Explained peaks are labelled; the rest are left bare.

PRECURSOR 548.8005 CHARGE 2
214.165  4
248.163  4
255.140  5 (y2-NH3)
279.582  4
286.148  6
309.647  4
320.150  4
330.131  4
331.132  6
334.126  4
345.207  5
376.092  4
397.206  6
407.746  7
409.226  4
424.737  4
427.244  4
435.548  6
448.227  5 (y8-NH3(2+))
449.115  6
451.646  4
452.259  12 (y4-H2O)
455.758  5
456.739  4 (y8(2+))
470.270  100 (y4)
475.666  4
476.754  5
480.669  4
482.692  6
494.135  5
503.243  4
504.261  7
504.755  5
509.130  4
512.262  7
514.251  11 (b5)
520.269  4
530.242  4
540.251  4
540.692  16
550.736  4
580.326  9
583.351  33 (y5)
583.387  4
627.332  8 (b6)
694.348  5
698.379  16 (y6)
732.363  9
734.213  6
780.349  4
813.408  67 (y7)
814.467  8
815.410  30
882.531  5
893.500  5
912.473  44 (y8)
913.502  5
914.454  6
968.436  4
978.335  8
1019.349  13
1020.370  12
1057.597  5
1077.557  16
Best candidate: ALVDDLPTPR
Estimated probability: 0.99
Chemical formula: C48H81N13O16
Theoretical neutral mass: 1095.5924 Da
Precursor error: -5.4 ppm
Share of listed intensity explained: 48%
Bonds covered: 5 of 9
Specificity: one end was not made by the enzyme
Order not fixed by the main ion series: A1-L2, P7-R10

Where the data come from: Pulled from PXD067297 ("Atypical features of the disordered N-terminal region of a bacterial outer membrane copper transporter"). The material is from Caulobacter vibrioides NA1000. Sample details: strain: NA1000; medium: PYE. Digestion: trypsin. Instrument: timsTOF Pro.